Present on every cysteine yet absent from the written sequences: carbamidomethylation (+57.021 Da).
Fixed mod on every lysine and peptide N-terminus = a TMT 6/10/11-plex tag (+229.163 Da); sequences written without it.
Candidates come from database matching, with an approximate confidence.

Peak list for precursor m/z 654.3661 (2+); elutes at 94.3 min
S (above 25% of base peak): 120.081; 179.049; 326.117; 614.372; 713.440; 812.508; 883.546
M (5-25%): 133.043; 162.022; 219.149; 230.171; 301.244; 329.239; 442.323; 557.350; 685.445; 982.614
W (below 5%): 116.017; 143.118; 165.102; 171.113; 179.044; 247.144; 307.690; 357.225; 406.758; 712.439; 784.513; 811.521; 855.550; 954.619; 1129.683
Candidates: {"VLDGVVAVFC": 0.99}
Mods: only the fixed ones | Molecular formula: C57[13C]4H99N12[15N]O16S | Error: +1.4 ppm | Matched intensity: 95% | Bonds covered: 9 of 9 | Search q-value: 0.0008 | From protein: Elongation factor G (fusA, Q31PV4) | Location: 98-107 | Taxon: Synechococcus elongatus | Measured neutral mass: 1306.718 Da | Specificity: one end was not made by the enzyme
Assignments: F immonium at 120.081 | C(cam) immonium at 133.043 | internal VA-28 at 143.118 | internal VA at 171.113 | y1 at 179.049 | internal VF-28 at 219.149 | tag ion at 230.171 | internal VF at 247.144 | a1 at 301.244 | y2 at 326.117 | b1 at 329.239 | b2 at 442.323 | b3 at 557.350 | b4 at 614.372 | a5 at 685.445 | b5 at 713.440 | a6 at 784.513 | b6 at 812.508 | a7 at 855.550 | b7 at 883.546 | a8 at 954.619 | b8 at 982.614 | b9 at 1129.683

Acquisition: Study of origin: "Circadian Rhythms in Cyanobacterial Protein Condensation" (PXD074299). The sample under study is from Synechococcus elongatus PCC 7942 = FACHB-805. Sample details: strain: PCC 7942; time: dawn; extract: insoluble pellet fraction. The proteins had been digested by trypsin. MS/MS on Orbitrap Fusion Lumos, fragmentation by HCD.